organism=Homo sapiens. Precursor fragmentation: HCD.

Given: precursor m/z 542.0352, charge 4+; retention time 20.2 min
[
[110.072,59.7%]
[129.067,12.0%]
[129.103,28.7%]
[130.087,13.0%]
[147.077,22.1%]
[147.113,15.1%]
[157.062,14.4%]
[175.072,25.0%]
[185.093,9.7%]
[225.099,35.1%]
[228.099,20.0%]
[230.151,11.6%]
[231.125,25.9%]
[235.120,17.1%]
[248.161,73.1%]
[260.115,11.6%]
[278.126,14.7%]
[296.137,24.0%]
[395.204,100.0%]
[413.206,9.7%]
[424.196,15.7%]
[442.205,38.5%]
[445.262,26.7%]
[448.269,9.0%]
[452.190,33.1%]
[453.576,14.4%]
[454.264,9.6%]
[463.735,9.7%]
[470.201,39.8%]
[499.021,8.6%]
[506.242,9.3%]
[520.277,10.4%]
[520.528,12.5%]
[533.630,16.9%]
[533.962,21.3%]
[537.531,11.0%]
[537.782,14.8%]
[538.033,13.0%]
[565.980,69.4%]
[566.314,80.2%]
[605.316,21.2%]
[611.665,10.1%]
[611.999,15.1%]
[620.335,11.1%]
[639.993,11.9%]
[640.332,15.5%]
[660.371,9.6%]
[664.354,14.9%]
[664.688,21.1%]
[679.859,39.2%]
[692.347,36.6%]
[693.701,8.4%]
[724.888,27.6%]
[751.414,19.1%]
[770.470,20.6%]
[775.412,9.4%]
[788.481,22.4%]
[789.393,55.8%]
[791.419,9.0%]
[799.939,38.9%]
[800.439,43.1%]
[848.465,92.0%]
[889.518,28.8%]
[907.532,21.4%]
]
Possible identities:
1. SSASHPPPRPPKHPSVEETK - 0.99
Modifications: none
Chemical formula: C94H149N29O30
Intensity explained: 80%
Bonds covered: 13 of 19
Order not shown by the fragments: A3-S4, P8-K12
Annotation: 110.072 Imm-H, 129.103 y1-H2O, 130.087 y1-NH3, 147.077 a2, 147.113 y1, 157.062 b2-H2O, 175.072 b2, 185.093 internal PS, 225.099 internal SH, 228.099 b3-H2O, 230.151 y2-H2O, 235.120 internal HP, 248.161 y2, 278.126 internal ASH-H2O, 296.137 internal ASH, 395.204 y7++, 413.206 internal PSVE, 442.205 a5, 448.269 internal PPPR, 452.190 b5-H2O, 463.735 y8++, 470.201 b5, 506.242 y4, 520.277 y19++++, 520.528 y19++++ 13C, 533.630 y14+++, 533.962 y14+++ 13C, 537.531 precursor-H2O++++, 537.782 precursor-NH3++++, 538.033 precursor-NH3++++ 13C, 565.980 y15+++, 566.314 y15+++ 13C, 605.316 y5, 611.665 y16+++, 611.999 y16+++ 13C, 620.335 b12++, 639.993 b18+++, 640.332 b18+++ 13C, 664.354 y18+++, 664.688 y18+++ 13C, 679.859 b13-H2O++, 692.347 y6, 751.414 y13++, 791.419 y14-NH3++, 799.939 y14++, 800.439 y14++ 13C, 848.465 y15++